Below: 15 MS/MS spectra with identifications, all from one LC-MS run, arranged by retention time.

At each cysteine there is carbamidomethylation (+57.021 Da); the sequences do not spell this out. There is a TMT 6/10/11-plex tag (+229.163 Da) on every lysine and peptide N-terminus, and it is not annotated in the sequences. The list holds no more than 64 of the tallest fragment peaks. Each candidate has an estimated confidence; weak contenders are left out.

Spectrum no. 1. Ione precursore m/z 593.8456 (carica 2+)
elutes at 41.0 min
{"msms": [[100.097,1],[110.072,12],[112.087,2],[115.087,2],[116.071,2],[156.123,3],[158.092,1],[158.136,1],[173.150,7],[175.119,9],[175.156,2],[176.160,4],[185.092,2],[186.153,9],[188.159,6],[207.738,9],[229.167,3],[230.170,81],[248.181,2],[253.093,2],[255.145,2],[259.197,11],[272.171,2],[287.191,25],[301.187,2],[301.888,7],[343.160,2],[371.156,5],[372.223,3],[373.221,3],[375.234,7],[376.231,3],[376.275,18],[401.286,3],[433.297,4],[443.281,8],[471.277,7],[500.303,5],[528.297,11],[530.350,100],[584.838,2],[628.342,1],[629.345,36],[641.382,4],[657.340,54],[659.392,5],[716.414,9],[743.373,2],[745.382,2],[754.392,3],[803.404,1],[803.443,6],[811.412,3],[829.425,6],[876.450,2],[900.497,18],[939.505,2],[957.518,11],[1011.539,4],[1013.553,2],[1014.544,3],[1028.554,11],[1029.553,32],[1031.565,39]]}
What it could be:
#1 GPSGEPGK 0.99
Identified fragments: 376.28 [y(1)], 433.30 [y(2)], 530.35 [y(3)], 659.39 [y(4)], 716.41 [y(5)], 803.44 [y(6)], 900.50 [y(7)], 287.19 [b(1)], 471.28 [b(3)], 528.30 [b(4)], 657.34 [b(5)], 754.39 [b(6)], 811.41 [b(7)], 641.38 [y(4)-H2O], 259.20 [a(1)], 443.28 [a(3)], 500.30 [a(4)], 629.35 [a(5)], 584.84 [precursor-H2O++], 185.09 [int(PS)], 371.16 [int(PSGE)], 230.17 [cleaved tag]

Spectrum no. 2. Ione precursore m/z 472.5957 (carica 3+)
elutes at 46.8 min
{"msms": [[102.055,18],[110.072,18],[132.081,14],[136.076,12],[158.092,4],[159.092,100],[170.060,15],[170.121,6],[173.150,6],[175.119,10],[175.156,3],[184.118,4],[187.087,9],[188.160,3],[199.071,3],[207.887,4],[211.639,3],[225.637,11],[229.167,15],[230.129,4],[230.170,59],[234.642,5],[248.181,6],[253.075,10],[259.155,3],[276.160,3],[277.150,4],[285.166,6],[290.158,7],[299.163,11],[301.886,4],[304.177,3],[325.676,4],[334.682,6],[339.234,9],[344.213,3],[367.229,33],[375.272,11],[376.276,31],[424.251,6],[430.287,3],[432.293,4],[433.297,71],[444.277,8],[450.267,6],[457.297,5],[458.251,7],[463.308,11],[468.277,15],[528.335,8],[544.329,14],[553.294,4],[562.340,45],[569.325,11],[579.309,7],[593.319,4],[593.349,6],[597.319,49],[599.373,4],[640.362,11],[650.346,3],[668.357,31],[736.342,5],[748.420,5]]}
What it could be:
#1 HTEAWEGK 0.99
Identified fragments: 376.28 [y(1)], 433.30 [y(2)], 562.34 [y(3)], 748.42 [y(4)], 367.23 [b(1)], 184.12 [b(1)++], 468.28 [b(2)], 234.64 [b(2)++], 597.32 [b(3)], 299.16 [b(3)++], 668.36 [b(4)], 334.68 [b(4)++], 544.33 [y(3)-H2O], 450.27 [b(2)-H2O], 225.64 [b(2)-H2O++], 579.31 [b(3)-H2O], 290.16 [b(3)-H2O++], 650.35 [b(4)-H2O], 325.68 [b(4)-H2O++], 339.23 [a(1)], 569.33 [a(3)], 640.36 [a(4)], 102.06 [imm(E)], 110.07 [imm(H)], 159.09 [imm(W)], 230.17 [cleaved tag]

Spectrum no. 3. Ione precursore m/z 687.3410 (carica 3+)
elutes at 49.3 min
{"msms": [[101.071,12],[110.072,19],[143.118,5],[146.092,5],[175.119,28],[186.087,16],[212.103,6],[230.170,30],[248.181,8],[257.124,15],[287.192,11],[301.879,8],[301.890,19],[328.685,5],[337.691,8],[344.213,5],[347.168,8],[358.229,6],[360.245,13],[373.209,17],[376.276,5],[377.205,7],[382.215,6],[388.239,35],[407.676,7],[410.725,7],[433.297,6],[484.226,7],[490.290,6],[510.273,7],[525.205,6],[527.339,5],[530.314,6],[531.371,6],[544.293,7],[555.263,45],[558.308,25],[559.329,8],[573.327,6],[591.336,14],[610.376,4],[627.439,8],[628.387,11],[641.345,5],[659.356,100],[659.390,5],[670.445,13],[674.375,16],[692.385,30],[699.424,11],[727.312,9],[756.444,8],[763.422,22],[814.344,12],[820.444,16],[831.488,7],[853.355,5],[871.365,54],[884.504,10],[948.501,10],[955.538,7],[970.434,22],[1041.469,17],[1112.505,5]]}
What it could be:
#1 M[Oxidation]LTTAGQAAVGSGDAHGDR 0.99
Identified fragments: 175.12 [y(1)], 347.17 [y(3)], 484.23 [y(4)], 555.26 [y(5)], 727.31 [y(7)], 814.34 [y(8)], 407.68 [y(8)++], 871.37 [y(9)], 970.43 [y(10)], 1041.47 [y(11)], 1112.51 [y(12)], 377.21 [b(1)], 490.29 [b(2)], 591.34 [b(3)], 692.39 [b(4)], 763.42 [b(5)], 820.44 [b(6)], 948.50 [b(7)], 853.36 [y(9)-H2O], 527.34 [b(3)-CH4SO], 573.33 [b(3)-H2O], 628.39 [b(4)-CH4SO], 674.38 [b(4)-H2O], 699.42 [b(5)-CH4SO], 756.44 [b(6)-CH4SO], 884.50 [b(7)-CH4SO], 955.54 [b(8)-CH4SO], 186.09 [int(GQ)], 257.12 [int(AGQ)], 101.07 [imm(Q)], 110.07 [imm(H)], 230.17 [cleaved tag]

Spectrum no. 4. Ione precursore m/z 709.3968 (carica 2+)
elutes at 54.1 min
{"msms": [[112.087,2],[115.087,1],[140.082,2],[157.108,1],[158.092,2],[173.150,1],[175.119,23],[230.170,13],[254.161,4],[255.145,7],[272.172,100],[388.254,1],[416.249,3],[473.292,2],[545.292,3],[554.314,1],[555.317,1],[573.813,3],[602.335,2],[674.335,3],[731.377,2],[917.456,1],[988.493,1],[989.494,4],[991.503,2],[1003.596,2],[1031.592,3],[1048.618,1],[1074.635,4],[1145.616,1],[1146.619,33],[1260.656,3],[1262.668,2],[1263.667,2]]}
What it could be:
#1 WEEKDPR 0.99
Identified fragments: 175.12 [y(1)], 272.17 [y(2)], 416.25 [b(1)], 545.29 [b(2)], 674.34 [b(3)], 1031.59 [b(4)], 1146.62 [b(5)], 573.81 [b(5)++], 157.11 [y(1)-H2O], 158.09 [y(1)-NH3], 254.16 [y(2)-H2O], 255.15 [y(2)-NH3], 388.25 [a(1)], 1003.60 [a(4)], 473.29 [int(KD)], 602.34 [int(EKD)], 731.38 [int(EEKD)], 112.09 [imm(R-NH3)], 230.17 [cleaved tag]

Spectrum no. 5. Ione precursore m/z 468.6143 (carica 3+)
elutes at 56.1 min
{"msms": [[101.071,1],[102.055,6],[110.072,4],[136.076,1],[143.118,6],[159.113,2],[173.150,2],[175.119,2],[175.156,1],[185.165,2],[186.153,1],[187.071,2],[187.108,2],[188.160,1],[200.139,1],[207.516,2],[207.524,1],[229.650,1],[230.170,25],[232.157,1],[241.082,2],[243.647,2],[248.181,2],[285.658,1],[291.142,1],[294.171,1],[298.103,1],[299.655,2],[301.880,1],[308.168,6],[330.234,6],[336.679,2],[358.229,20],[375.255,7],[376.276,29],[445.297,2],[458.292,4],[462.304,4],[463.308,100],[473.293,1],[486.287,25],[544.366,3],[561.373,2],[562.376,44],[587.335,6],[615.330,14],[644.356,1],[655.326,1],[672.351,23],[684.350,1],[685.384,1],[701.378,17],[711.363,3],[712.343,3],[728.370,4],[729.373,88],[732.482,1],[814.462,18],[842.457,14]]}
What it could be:
#1 QQEGGIVSK 0.99
Identified fragments: 376.28 [y(1)], 463.31 [y(2)], 232.16 [y(2)++], 562.38 [y(3)], 732.48 [y(5)], 358.23 [b(1)], 486.29 [b(2)], 615.33 [b(3)], 672.35 [b(4)], 729.37 [b(5)], 842.46 [b(6)], 445.30 [y(2)-H2O], 544.37 [y(3)-H2O], 655.33 [b(4)-NH3], 711.36 [b(5)-H2O], 712.34 [b(5)-NH3], 330.23 [a(1)], 458.29 [a(2)], 587.34 [a(3)], 644.36 [a(4)], 701.38 [a(5)], 814.46 [a(6)], 159.11 [int(VS-CO)], 187.07 [int(EG)], 187.11 [int(VS)], 101.07 [imm(Q)], 102.06 [imm(E)], 230.17 [cleaved tag]

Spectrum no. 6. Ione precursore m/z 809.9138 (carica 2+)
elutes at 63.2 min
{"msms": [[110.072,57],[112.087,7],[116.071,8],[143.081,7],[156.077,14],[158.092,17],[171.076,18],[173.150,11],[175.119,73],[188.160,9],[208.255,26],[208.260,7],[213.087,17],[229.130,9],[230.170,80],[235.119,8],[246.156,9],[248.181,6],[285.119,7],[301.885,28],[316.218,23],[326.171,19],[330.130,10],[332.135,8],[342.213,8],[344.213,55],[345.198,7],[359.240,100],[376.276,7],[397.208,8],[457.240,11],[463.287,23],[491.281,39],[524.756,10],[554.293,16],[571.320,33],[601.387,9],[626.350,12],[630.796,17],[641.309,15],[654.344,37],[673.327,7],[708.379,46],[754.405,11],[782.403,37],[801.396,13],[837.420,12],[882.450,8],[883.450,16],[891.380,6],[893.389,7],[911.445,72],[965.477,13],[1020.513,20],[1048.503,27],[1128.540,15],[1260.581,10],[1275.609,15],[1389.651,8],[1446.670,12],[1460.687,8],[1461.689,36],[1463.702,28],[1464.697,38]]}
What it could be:
#1 NFYQEHPDLAR 0.99
Identified fragments: 175.12 [y(1)], 246.16 [y(2)], 359.24 [y(3)], 571.32 [y(5)], 708.38 [y(6)], 837.42 [y(7)], 965.48 [y(8)], 1128.54 [y(9)], 1275.61 [y(10)], 344.21 [b(1)], 491.28 [b(2)], 654.34 [b(3)], 782.40 [b(4)], 911.45 [b(5)], 1048.50 [b(6)], 524.76 [b(6)++], 1260.58 [b(8)], 630.80 [b(8)++], 158.09 [y(1)-NH3], 229.13 [y(2)-NH3], 342.21 [y(3)-NH3], 457.24 [y(4)-NH3], 554.29 [y(5)-NH3], 316.22 [a(1)], 463.29 [a(2)], 626.35 [a(3)], 754.41 [a(4)], 883.45 [a(5)], 1020.51 [a(6)], 801.40 [precursor-NH3++], 213.09 [int(PD)], 235.12 [int(HP)], 326.17 [int(PDL)], 397.21 [int(PDLA)], 110.07 [imm(H)], 112.09 [imm(R-NH3)], 230.17 [cleaved tag]

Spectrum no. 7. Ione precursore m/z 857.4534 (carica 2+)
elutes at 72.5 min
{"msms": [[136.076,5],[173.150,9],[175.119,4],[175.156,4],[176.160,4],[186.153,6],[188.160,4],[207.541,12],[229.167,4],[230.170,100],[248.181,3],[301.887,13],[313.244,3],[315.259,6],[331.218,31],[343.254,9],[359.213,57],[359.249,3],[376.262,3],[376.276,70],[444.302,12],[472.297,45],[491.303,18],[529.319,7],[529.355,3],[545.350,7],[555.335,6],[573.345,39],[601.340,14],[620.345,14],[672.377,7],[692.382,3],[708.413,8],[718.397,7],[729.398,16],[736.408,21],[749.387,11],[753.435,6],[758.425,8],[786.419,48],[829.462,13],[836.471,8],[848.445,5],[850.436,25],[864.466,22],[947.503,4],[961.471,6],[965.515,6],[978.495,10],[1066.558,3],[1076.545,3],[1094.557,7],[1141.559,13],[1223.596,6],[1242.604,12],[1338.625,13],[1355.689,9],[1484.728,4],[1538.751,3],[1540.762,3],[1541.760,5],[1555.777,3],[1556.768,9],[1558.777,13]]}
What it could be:
#1 ELTYQTEEDK 0.99
Identified fragments: 376.28 [y(1)], 491.30 [y(2)], 620.35 [y(3)], 749.39 [y(4)], 850.44 [y(5)], 978.50 [y(6)], 1141.56 [y(7)], 1242.60 [y(8)], 1355.69 [y(9)], 359.21 [b(1)], 472.30 [b(2)], 573.35 [b(3)], 736.41 [b(4)], 864.47 [b(5)], 965.52 [b(6)], 1094.56 [b(7)], 1223.60 [b(8)], 1338.63 [b(9)], 359.25 [y(1)-NH3], 961.47 [y(6)-NH3], 555.34 [b(3)-H2O], 718.40 [b(4)-H2O], 947.50 [b(6)-H2O], 1076.55 [b(7)-H2O], 331.22 [a(1)], 444.30 [a(2)], 545.35 [a(3)], 708.41 [a(4)], 836.47 [a(5)], 1066.56 [a(7)], 848.45 [precursor-H2O++], 136.08 [imm(Y)], 230.17 [cleaved tag]

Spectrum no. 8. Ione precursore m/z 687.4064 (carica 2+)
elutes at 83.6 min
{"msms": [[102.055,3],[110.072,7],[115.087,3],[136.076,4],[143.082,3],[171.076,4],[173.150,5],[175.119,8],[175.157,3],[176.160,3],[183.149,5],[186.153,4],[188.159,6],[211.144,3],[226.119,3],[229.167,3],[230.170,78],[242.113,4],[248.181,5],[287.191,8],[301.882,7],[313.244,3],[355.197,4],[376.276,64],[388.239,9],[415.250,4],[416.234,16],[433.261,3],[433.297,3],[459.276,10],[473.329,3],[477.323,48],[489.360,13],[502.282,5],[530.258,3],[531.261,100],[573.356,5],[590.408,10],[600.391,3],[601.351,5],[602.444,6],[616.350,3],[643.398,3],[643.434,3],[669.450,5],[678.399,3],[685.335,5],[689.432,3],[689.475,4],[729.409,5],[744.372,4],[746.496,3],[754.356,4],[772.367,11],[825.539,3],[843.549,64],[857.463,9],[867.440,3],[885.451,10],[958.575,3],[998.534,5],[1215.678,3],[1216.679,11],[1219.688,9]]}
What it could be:
#1 GEDPGSLIK 0.99
Identified fragments: 376.28 [y(1)], 489.36 [y(2)], 602.44 [y(3)], 689.48 [y(4)], 746.50 [y(5)], 843.55 [y(6)], 958.58 [y(7)], 287.19 [b(1)], 416.23 [b(2)], 531.26 [b(3)], 685.34 [b(5)], 772.37 [b(6)], 885.45 [b(7)], 998.53 [b(8)], 825.54 [y(6)-H2O], 754.36 [b(6)-H2O], 867.44 [b(7)-H2O], 388.24 [a(2)], 744.37 [a(6)], 678.40 [precursor-H2O++], 242.11 [int(PGS)], 355.20 [int(PGSL)], 102.06 [imm(E)], 230.17 [cleaved tag]

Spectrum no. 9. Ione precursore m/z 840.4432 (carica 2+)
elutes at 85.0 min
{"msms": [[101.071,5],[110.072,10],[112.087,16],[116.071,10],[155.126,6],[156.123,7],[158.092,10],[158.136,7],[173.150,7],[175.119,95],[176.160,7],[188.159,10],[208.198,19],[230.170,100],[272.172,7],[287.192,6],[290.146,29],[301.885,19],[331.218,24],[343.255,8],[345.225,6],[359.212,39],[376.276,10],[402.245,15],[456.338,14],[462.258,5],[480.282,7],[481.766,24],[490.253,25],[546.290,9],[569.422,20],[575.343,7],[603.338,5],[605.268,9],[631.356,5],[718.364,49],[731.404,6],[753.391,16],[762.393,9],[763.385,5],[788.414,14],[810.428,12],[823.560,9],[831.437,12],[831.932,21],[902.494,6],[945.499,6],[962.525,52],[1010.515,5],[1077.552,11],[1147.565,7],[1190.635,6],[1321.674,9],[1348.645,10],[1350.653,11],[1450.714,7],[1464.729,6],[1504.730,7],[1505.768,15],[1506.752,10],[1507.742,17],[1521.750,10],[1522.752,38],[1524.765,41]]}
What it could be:
#1 EMIDKWEDR 0.99
Identified fragments: 175.12 [y(1)], 290.15 [y(2)], 605.27 [y(4)], 962.53 [y(5)], 481.77 [y(5)++], 1077.55 [y(6)], 1190.64 [y(7)], 1321.67 [y(8)], 359.21 [b(1)], 490.25 [b(2)], 603.34 [b(3)], 718.36 [b(4)], 631.36 [b(6)++], 1505.77 [b(8)], 753.39 [b(8)++], 158.09 [y(1)-NH3], 945.50 [y(5)-NH3], 331.22 [a(1)], 462.26 [a(2)], 575.34 [a(3)], 831.44 [precursor-H2O++], 831.93 [precursor-NH3++], 788.41 [int(DKWE)], 112.09 [imm(R-NH3)], 230.17 [cleaved tag]

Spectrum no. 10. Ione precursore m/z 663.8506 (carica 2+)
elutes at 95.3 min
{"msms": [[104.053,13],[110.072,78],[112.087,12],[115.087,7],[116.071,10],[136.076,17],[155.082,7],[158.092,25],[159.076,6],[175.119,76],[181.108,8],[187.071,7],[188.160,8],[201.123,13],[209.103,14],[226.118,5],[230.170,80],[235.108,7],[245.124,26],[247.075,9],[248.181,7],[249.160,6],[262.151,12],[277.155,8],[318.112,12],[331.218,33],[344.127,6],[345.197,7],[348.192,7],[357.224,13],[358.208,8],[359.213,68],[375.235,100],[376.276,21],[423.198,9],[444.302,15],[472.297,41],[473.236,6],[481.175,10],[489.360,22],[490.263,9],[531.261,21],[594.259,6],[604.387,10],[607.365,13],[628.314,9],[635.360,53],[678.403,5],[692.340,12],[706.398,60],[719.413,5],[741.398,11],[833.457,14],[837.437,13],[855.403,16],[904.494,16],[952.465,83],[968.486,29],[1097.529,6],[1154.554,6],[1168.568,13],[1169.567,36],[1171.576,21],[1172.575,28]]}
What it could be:
#1 ELYAMDISR 0.99
Identified fragments: 175.12 [y(1)], 262.15 [y(2)], 375.24 [y(3)], 490.26 [y(4)], 692.34 [y(6)], 855.40 [y(7)], 968.49 [y(8)], 359.21 [b(1)], 472.30 [b(2)], 635.36 [b(3)], 706.40 [b(4)], 837.44 [b(5)], 952.47 [b(6)], 158.09 [y(1)-NH3], 245.12 [y(2)-NH3], 357.22 [y(3)-H2O], 358.21 [y(3)-NH3], 473.24 [y(4)-NH3], 331.22 [a(1)], 444.30 [a(2)], 607.37 [a(3)], 678.40 [a(4)], 201.12 [int(IS)], 235.11 [int(YA)], 247.08 [int(MD)], 249.16 [int(LY-CO)], 277.16 [int(LY)], 318.11 [int(AMD)], 348.19 [int(LYA)], 481.18 [int(YAMD)], 104.05 [imm(M)], 112.09 [imm(R-NH3)], 136.08 [imm(Y)], 230.17 [cleaved tag]

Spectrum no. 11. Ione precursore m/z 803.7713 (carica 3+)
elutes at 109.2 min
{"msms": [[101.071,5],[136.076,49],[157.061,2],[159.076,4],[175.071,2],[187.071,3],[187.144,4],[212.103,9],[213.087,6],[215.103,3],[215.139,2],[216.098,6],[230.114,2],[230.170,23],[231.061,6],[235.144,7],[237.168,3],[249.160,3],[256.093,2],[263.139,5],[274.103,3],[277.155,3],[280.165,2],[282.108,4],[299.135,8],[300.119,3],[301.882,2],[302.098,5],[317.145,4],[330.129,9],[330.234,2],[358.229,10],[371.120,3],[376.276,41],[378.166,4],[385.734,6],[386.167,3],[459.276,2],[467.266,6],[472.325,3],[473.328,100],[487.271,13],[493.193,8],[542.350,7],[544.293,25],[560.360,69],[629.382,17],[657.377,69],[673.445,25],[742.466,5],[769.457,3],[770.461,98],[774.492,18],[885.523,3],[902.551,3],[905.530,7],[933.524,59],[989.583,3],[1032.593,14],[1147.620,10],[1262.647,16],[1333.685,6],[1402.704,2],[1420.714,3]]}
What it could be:
#1 QEGILYVDDASSQTISPK 0.99
Identified fragments: 376.28 [y(1)], 473.33 [y(2)], 237.17 [y(2)++], 560.36 [y(3)], 673.45 [y(4)], 774.49 [y(5)], 902.55 [y(6)], 989.58 [y(7)], 358.23 [b(1)], 487.27 [b(2)], 544.29 [b(3)], 657.38 [b(4)], 770.46 [b(5)], 933.52 [b(6)], 1032.59 [b(7)], 1147.62 [b(8)], 1262.65 [b(9)], 1333.69 [b(10)], 1420.71 [b(11)], 542.35 [y(3)-H2O], 885.52 [y(6)-NH3], 1402.70 [b(11)-H2O], 330.23 [a(1)], 459.28 [a(2)], 629.38 [a(4)], 742.47 [a(5)], 905.53 [a(6)], 157.06 [int(SS-H2O)], 159.08 [int(AS)], 175.07 [int(SS)], 187.07 [int(EG)], 187.14 [int(TI-CO)], 212.10 [int(QT-H2O)], 215.10 [int(VD)], 215.14 [int(TI)], 216.10 [int(SQ)], 230.11 [int(QT)], 231.06 [int(DD)], 235.14 [int(YV-CO)], 249.16 [int(LY-CO)], 256.09 [int(DAS-H2O)], 263.14 [int(YV)], 274.10 [int(DAS)], 277.16 [int(LY)], 299.14 [int(SQT-H2O)], 302.10 [int(DDA)], 317.15 [int(SQT)], 330.13 [int(VDD)], 378.17 [int(YVD)], 493.19 [int(YVDD)], 101.07 [imm(Q)], 136.08 [imm(Y)], 230.17 [cleaved tag]

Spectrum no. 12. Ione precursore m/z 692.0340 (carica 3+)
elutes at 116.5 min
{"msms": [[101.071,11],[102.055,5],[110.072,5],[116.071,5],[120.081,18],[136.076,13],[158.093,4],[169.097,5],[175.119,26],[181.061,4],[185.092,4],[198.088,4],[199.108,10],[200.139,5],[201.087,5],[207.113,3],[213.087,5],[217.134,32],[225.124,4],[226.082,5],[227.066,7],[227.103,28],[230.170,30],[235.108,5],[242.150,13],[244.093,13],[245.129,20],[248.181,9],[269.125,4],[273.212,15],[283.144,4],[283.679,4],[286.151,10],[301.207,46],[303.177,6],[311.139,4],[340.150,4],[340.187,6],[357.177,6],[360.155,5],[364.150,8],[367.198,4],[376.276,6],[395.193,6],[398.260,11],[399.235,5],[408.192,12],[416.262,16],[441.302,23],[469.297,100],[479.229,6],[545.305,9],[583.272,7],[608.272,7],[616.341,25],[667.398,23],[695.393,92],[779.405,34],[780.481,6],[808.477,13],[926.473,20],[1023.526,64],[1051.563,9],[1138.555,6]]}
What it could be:
#1 APAPELQDPFYAELQR 0.99
Identified fragments: 175.12 [y(1)], 303.18 [y(2)], 416.26 [y(3)], 545.31 [y(4)], 616.34 [y(5)], 779.41 [y(6)], 926.47 [y(7)], 1023.53 [y(8)], 1138.56 [y(9)], 301.21 [b(1)], 398.26 [b(2)], 469.30 [b(3)], 695.39 [b(5)], 808.48 [b(6)], 1051.56 [b(8)], 158.09 [y(1)-NH3], 286.15 [y(2)-NH3], 399.24 [y(3)-NH3], 273.21 [a(1)], 441.30 [a(3)], 667.40 [a(5)], 780.48 [a(6)], 169.10 [int(PA)], 185.09 [int(DP-CO)], 199.11 [int(PE-CO)], 201.09 [int(AE)], 207.11 [int(YA-CO)], 213.09 [int(DP)], 217.13 [int(PF-CO)], 227.10 [int(PE)], 235.11 [int(YA)], 242.15 [int(LQ)], 244.09 [int(QD)], 245.13 [int(PF)], 283.14 [int(FY-CO)], 311.14 [int(FY)], 340.19 [int(PEL)], 357.18 [int(LQD)], 360.16 [int(DPF)], 364.15 [int(YAE)], 395.19 [int(PAPE)], 408.19 [int(PFY)], 479.23 [int(PFYA)], 583.27 [int(PELQD)], 608.27 [int(PFYAE)], 101.07 [imm(Q)], 102.06 [imm(E)], 120.08 [imm(F)], 136.08 [imm(Y)], 230.17 [cleaved tag]

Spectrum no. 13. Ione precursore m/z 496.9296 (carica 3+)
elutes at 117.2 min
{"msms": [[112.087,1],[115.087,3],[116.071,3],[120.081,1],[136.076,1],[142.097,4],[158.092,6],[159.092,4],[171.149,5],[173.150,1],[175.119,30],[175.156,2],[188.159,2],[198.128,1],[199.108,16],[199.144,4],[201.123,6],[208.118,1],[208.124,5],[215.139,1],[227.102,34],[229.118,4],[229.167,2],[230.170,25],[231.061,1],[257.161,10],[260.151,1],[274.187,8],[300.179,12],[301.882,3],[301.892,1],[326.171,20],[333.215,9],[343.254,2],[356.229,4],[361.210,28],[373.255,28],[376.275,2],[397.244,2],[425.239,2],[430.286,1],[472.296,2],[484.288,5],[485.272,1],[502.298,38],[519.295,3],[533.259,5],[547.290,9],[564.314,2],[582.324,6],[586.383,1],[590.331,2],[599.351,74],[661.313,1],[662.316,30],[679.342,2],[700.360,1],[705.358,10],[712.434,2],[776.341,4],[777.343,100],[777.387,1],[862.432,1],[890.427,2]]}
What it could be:
#1 MWDDLPEVVR 0.99
Identified fragments: 175.12 [y(1)], 274.19 [y(2)], 373.26 [y(3)], 502.30 [y(4)], 599.35 [y(5)], 300.18 [y(5)++], 712.43 [y(6)], 361.21 [b(1)], 547.29 [b(2)], 662.32 [b(3)], 777.34 [b(4)], 890.43 [b(5)], 158.09 [y(1)-NH3], 257.16 [y(2)-NH3], 356.23 [y(3)-NH3], 484.29 [y(4)-H2O], 485.27 [y(4)-NH3], 582.32 [y(5)-NH3], 333.22 [a(1)], 519.30 [a(2)], 862.43 [a(5)], 171.15 [int(VV-CO)], 199.11 [int(PE-CO)], 199.14 [int(VV)], 201.12 [int(DL-CO)], 227.10 [int(PE)], 229.12 [int(DL)], 231.06 [int(DD)], 326.17 [int(DLP)], 425.24 [int(PEVV)], 112.09 [imm(R-NH3)], 159.09 [imm(W)], 230.17 [cleaved tag]

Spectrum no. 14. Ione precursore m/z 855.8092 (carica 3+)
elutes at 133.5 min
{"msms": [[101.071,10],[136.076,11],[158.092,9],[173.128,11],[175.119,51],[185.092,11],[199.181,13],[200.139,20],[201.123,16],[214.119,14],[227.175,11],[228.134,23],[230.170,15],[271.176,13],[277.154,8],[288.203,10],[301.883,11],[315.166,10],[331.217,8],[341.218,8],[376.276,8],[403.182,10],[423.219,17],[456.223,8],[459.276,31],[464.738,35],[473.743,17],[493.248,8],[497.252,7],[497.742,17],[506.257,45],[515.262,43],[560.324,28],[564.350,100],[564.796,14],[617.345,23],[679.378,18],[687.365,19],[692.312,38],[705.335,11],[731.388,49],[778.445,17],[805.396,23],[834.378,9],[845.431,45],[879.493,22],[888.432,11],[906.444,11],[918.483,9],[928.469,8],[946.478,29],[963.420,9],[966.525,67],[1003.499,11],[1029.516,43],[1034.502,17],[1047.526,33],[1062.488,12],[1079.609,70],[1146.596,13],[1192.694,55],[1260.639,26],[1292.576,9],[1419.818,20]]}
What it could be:
#1 TQTGNNTTVNIIISTVDYLLR 0.99
Identified fragments: 175.12 [y(1)], 288.20 [y(2)], 564.35 [y(4)], 679.38 [y(5)], 778.45 [y(6)], 879.49 [y(7)], 966.53 [y(8)], 1079.61 [y(9)], 1192.69 [y(10)], 1419.82 [y(12)], 331.22 [b(1)], 459.28 [b(2)], 560.32 [b(3)], 617.35 [b(4)], 731.39 [b(5)], 845.43 [b(6)], 946.48 [b(7)], 1047.53 [b(8)], 1146.60 [b(9)], 1260.64 [b(10)], 158.09 [y(1)-NH3], 271.18 [y(2)-NH3], 928.47 [b(7)-H2O], 1029.52 [b(8)-H2O], 918.48 [a(7)], 173.13 [int(TV-CO)], 199.18 [int(II-CO)], 200.14 [int(NI-CO)], 201.12 [int(TV)], 214.12 [int(VN)], 227.18 [int(II)], 228.13 [int(NI)], 277.15 [int(YL)], 315.17 [int(TVN)], 341.22 [int(NII)], 403.18 [int(STVD)], 101.07 [imm(Q)], 136.08 [imm(Y)], 230.17 [cleaved tag]

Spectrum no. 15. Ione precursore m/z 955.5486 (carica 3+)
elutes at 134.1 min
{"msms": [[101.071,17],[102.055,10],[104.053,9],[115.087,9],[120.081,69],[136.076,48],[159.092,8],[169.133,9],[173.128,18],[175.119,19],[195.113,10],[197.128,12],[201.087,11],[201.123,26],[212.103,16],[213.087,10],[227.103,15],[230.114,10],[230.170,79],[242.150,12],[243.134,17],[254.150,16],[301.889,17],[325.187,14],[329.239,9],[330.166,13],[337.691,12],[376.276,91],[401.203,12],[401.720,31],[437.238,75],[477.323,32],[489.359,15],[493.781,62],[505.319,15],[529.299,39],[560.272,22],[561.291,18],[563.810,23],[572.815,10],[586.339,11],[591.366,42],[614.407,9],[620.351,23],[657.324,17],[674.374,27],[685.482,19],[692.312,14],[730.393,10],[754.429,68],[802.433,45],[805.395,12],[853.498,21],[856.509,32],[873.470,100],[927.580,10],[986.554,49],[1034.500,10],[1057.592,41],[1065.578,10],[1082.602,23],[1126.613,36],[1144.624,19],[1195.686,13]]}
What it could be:
#1 AEMLQALASLEAVLLQTVYNTK 0.99
Identified fragments: 376.28 [y(1)], 477.32 [y(2)], 591.37 [y(3)], 754.43 [y(4)], 853.50 [y(5)], 1082.60 [y(7)], 1195.69 [y(8)], 561.29 [b(3)], 674.37 [b(4)], 802.43 [b(5)], 873.47 [b(6)], 986.55 [b(7)], 1057.59 [b(8)], 1144.62 [b(9)], 1065.58 [y(7)-NH3], 1126.61 [b(9)-H2O], 173.13 [int(SL-CO)], 201.09 [int(EA)], 201.12 [int(SL)], 212.10 [int(QT-H2O)], 230.11 [int(QT)], 242.15 [int(LQ)], 243.13 [int(LE)], 330.17 [int(SLE)], 401.20 [int(ASLE)], 101.07 [imm(Q)], 102.06 [imm(E)], 104.05 [imm(M)], 136.08 [imm(Y)], 230.17 [cleaved tag]

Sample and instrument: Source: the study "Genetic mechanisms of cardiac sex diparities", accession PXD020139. Organism of origin: Mus musculus. The study examines sex differences in mouse heart proteomes across the genetically diverse Collaborative Cross founder strains, in four core genotypes mice separating hormonal from chromosomal effects, and in embryonic day 9.5 hearts. Adult hearts were quantified with TMT 10-plex sets mixing sexes and strains or genotypes; embryonic hearts were analysed label-free. The sample: material: heart; mixed conditions: sexes and strains or genotypes in one TMT set; fraction: 3. Peptides were generated by digestion with trypsin. Mass spectrometer Q Exactive HF, fragmentation HCD.